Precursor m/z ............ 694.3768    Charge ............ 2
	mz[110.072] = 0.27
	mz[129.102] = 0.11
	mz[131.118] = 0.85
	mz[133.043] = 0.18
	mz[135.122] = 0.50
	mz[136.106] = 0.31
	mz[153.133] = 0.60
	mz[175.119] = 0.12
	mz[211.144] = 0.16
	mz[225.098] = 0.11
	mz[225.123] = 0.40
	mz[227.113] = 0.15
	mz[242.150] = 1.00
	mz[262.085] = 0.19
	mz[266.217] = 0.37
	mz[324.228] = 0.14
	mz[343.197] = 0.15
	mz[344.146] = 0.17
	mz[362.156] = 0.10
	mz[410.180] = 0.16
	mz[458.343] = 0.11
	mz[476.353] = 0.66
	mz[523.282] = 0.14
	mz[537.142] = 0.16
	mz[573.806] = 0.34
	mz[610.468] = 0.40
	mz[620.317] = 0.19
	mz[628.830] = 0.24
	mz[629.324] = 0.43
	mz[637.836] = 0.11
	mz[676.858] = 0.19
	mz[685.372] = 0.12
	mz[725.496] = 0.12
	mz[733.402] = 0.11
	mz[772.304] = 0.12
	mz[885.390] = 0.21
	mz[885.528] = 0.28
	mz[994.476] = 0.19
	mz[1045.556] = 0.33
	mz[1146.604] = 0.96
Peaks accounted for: 133.043 -> immonium C(cam) | 135.122 -> y1-H2O | 136.106 -> y1-NH3 | 153.133 -> y1 | 211.144 -> internal PL | 225.123 -> b2-NH3 | 242.150 -> b2 | 262.085 -> internal TC(+57.02) | 266.217 -> y2 | 324.228 -> internal PLL | 343.197 -> b3 | 410.180 -> internal C(+57.02)DK(+6.02) | 458.343 -> y4-H2O | 476.353 -> y4 | 523.282 -> y8²⁺ | 537.142 -> internal TC(+57.02)C(+57.02)D | 573.806 -> y9²⁺ | 610.468 -> y5 | 628.830 -> y10-H2O²⁺ | 629.324 -> y10-NH3²⁺ | 637.836 -> y10²⁺ | 685.372 -> prec-H2O²⁺ | 725.496 -> y6 | 885.528 -> y7 | 1045.556 -> y8 | 1146.604 -> y9
Hits:
#1 LQTC(+57.02)C(+57.02)DK(+6.02)PLLK(+6.02)	0.99
Formula: C46[13C]12H102N16O18S2; Monoisotopic mass: 1386.7402 Da; Mass error: -0.8 ppm; Matched intensity: 75%; Bonds covered: 9 of 10; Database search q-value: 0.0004; Protein match: Albumin (Alb, P07724); Order not shown by the fragments: P8-L9

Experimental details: The sample comes from Mus musculus. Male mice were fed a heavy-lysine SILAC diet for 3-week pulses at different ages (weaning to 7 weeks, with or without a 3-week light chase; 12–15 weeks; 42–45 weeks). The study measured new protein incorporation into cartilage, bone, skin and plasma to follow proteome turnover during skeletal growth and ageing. Bone/cartilage: DTT/IAA, 4 M GuHCl, trypsin; plasma and cryomilled skin: urea/SDS extraction, methanol/chloroform precipitation, trypsin; C18 SPE. Nano-LC (50 cm EASY-Spray, 60 min gradient) on Orbitrap Fusion Lumos or Q Exactive HF. Conditions of this sample: treatment: pulsed SILAC heavy lysine diet. Cleavage enzyme: trypsin. Fragmentation by HCD.